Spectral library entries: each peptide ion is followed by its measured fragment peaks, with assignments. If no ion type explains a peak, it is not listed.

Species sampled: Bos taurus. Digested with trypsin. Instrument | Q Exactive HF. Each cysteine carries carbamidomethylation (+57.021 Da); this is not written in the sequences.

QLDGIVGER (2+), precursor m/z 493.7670
  72.0813,35 imm. V
  86.0968,100 imm. L/I
  101.0712,10 a1
  175.1187,18 y1
  214.1545,9 a2
  225.1228,7 b2-NH3
  242.1492,3 b2
  286.1395,2 LDG internal
  339.1658,2 b3-H2O
  340.1496,2 b3-NH3
  344.1571,1 y3-NH3
  361.1819,9 y3
  460.2502,15 y4
  484.7607,14 p-H2O^2
  573.3348,3 y5
  630.3563,7 y6
  745.3812,11 y7
Confidence: secure

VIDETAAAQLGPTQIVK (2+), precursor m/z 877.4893
  129.1022,17 y1-H2O
  147.1125,20 y1
  171.1125,9 LG internal
  185.1646,56 a2
  213.1594,24 b2
  217.0816,7 DE-CO internal
  229.1178,14 ID internal
  242.1493,7 QL internal
  245.0764,22 DE internal
  256.1287,5 GPT internal
  315.1658,5 TAAA internal
  327.1659,16 PTQ internal
  328.1861,28 b3
  343.1972,6 TQI internal
  346.1239,22 DET internal
  358.1599,9 IDE internal
  359.2646,16 y3
  384.1888,8 GPTQ internal
  417.1602,17 DETA internal
  440.2502,8 PTQI internal
  457.2280,8 b4
  487.3239,8 y4
  539.3192,5 PTQIV internal
  540.2665,8 b5-H2O
  558.2769,6 b5
  611.3055,9 b6-H2O
  629.3147,13 b6
  682.3380,4 b7-H2O
  685.4235,31 y6
  700.3503,12 b7
  742.4442,100 y7
  753.3752,7 b8-H2O
  771.3875,10 b8
  855.5281,41 y8
  899.4438,5 b9
  965.5717,6 y9-H2O
  966.5634,25 y9-NH3
  983.5853,26 y9
  1012.5298,7 b10
  1054.6246,57 y10
  1125.6614,51 y11
  1196.6978,30 y12
  1297.7490,19 y13
  1541.8165,17 y15
Confidence: secure

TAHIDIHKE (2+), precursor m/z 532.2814
  84.0812,42 imm. K-NH3
  110.0714,100 imm. H
  145.0968,25 a2
  173.0918,11 b2
  259.1288,9 y2-NH3
  276.1549,39 y2
  292.1400,6 b3-H2O
  310.1504,40 b3
  366.1764,14 HID internal
  413.2136,11 y3
  423.2341,5 b4
  446.2370,48 y7^2
  458.7522,13 b8^2
  479.2611,11 HIDI internal
  494.2705,7 DIHK internal
  526.2985,6 y4
  538.2604,12 b5
  641.3253,9 y5
  651.3479,6 b6
  754.4078,16 y6
  891.4662,5 y7
Confidence: secure

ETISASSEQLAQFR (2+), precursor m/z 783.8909
  120.0809,37 imm. F
  175.1188,43 y1
  183.1126,15 IS-H2O internal
  201.1230,24 IS internal
  213.0866,55 b2-H2O
  231.0971,45 b2
  322.1873,27 y2
  326.1703,33 b3-H2O
  344.1818,5 b3
  413.2025,22 b4-H2O
  431.2140,5 b4
  450.2458,28 y3
  484.2378,7 b5-H2O
  521.2820,44 y4
  634.3663,23 y5
  745.3990,3 y6-NH3
  762.4257,18 y6
  775.3791,3 p-NH3^2
  891.4673,26 y7
  978.5029,50 y8
  1047.5219,3 y9-H2O
  1065.5311,100 y9
  1136.5690,59 y10
  1205.5863,9 y11-H2O
  1206.5851,10 y11-NH3
  1223.6016,94 y11
  1336.6849,9 y12
  1337.6935,10 y12 M+1
Confidence: secure

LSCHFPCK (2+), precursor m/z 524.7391
  84.0812,42 imm. K-NH3
  86.0968,100 imm. L/I
  110.0714,16 imm. H
  120.0808,14 imm. F
  129.1021,57 y1-H2O
  133.0428,12 imm. C(cam)
  147.1125,26 y1
  173.1281,22 a2
  201.1229,11 b2
  258.0904,5 PC internal
  285.1340,3 HF internal
  298.0961,4 CH internal
  307.1426,8 y2
  344.6649,3 y5^2
  385.1281,4 SCH internal
  404.1952,17 y3
  424.6799,5 y6^2
  445.1656,4 CHF internal
  468.1949,7 y7^2
  498.2114,1 b4
  532.1984,5 SCHF internal
  551.2632,7 y4
  617.2845,3 a5
  645.2815,4 b5
  688.3239,3 y5
  935.3842,3 y7
Confidence: secure

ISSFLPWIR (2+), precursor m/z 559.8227
  86.0968,100 imm. L/I
  120.0808,17 imm. F
  159.0912,2 imm. W
  173.1282,14 a2
  183.1127,5 b2-H2O
  201.1231,10 b2
  207.1127,6 SF-CO internal
  233.1643,2 FL-CO internal
  235.1073,5 SF internal
  261.1583,2 FL internal
  270.1445,5 b3-H2O
  284.1384,3 PW internal
  304.1284,3 SSF-H2O internal
  322.1385,4 SSF internal
  417.2125,1 b4-H2O
  474.2828,1 y3
  554.3069,3 y4-NH3
  571.3344,28 y4
  684.4185,6 y5
  831.4858,4 y6
  918.5179,14 y7
  987.5388,2 y8-H2O
  1005.5501,11 y8
Confidence: secure